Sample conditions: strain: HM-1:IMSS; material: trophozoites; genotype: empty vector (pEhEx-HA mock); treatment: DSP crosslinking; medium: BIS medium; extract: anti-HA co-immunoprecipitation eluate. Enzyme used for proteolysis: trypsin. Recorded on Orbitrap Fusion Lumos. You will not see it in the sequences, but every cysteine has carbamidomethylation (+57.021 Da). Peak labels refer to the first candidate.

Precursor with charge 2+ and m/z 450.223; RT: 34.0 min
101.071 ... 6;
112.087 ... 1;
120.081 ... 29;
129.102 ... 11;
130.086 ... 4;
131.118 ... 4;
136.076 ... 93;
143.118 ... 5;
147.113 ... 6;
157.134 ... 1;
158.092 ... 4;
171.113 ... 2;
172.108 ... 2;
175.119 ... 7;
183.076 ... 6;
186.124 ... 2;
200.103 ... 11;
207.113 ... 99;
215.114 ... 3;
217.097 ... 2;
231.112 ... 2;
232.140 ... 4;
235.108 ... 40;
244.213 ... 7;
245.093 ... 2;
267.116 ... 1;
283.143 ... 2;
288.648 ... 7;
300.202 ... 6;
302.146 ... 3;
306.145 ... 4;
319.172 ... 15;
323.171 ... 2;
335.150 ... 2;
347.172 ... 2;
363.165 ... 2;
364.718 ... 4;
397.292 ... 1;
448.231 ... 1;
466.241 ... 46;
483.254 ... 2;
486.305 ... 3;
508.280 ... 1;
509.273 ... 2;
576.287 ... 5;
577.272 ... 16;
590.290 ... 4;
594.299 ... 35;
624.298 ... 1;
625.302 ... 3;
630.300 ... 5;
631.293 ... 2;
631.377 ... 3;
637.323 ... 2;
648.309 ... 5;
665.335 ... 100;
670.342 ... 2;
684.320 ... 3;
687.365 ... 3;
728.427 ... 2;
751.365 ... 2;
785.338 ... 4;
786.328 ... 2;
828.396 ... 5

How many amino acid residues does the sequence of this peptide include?
8 amino acid residues.

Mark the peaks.
m/z 101.071: imm Q
m/z 112.087: imm R-NH3
m/z 120.081: imm F
m/z 136.076: imm Y
m/z 158.092: y(1)-NH3
m/z 172.108: AQ-CO internal
m/z 175.119: y(1)
m/z 200.103: AQ internal
m/z 207.113: a(2)
m/z 215.114: y(2)-NH3
m/z 217.097: b(2)-H2O
m/z 232.140: y(2)
m/z 235.108: b(2)
m/z 288.648: y(5)-H2O^2+
m/z 302.146: y(3)-NH3
m/z 306.145: b(3)
m/z 319.172: y(3)
m/z 347.172: AQF internal
m/z 363.165: YAQ internal
m/z 448.231: y(4)-H2O
m/z 466.241: y(4)
m/z 576.287: y(5)-H2O
m/z 577.272: y(5)-NH3
m/z 594.299: y(5)
m/z 648.309: y(6)-NH3
m/z 665.335: y(6)
m/z 828.396: y(7)

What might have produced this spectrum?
{"AYAQFSGR": 0.99}

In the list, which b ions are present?
b2 and b3.

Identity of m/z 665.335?
m/z 665.335 is assigned as y(6), that is, the last 6 residues (AQFSGR), charge 1+.